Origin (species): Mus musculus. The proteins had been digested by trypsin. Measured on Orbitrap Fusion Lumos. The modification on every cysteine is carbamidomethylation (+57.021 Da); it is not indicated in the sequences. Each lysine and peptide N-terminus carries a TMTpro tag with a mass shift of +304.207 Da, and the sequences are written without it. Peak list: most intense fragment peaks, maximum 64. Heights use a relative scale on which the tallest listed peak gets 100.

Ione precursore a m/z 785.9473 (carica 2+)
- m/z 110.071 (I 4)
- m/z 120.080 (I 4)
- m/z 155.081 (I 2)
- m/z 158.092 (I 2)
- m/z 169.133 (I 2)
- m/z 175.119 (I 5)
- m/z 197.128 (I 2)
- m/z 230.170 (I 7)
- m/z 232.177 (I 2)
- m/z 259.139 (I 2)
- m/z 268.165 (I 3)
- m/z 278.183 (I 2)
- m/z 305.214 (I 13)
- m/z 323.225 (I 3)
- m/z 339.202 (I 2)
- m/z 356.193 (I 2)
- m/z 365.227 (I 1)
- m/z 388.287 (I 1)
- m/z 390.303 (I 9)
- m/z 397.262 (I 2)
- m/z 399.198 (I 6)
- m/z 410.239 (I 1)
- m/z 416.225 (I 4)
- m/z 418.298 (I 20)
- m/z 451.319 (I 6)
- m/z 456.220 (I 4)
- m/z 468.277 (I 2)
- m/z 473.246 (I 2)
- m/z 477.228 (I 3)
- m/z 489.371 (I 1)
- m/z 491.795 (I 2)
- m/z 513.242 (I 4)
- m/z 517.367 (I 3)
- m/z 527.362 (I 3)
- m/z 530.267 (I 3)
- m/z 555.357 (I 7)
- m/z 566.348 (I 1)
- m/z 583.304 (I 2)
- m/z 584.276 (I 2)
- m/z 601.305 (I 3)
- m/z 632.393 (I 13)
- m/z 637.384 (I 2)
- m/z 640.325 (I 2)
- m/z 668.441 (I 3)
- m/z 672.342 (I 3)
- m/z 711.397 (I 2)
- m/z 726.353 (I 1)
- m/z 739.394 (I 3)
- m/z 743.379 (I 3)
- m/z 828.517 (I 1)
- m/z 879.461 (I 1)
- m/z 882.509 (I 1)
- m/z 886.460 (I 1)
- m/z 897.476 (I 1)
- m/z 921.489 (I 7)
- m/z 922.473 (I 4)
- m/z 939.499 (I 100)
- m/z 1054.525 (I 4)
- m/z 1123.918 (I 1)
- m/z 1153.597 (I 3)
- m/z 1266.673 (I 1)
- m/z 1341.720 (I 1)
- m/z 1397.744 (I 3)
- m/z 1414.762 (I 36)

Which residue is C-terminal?
Arginine, i.e. R.

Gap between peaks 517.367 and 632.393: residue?
The gap is 115.026, which matches aspartate (D), residue mass 115.027.

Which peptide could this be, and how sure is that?
1. LVDPVAAAGGPGSR	very high, 99%

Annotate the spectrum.
ion	m/z
GP internal	155.081
y1-17	158.092
PV-28 internal	169.133
y1	175.119
PV internal	197.128
PVA internal	268.165
cleaved tag	305.214
PVAA internal	339.202
a1	390.303
y4-17	399.198
PVAAA internal	410.239
y4	416.225
b1	418.298
y5-17	456.220
y5	473.246
a2	489.371
y6-17	513.242
b2	517.367
y6	530.267
y7-17	584.276
y7	601.305
b3	632.393
y8	672.342
y9-17	726.353
y9	743.379
b5	828.517
y11-18	921.489
y11-17	922.473
y11	939.499
y12	1054.525
y13	1153.597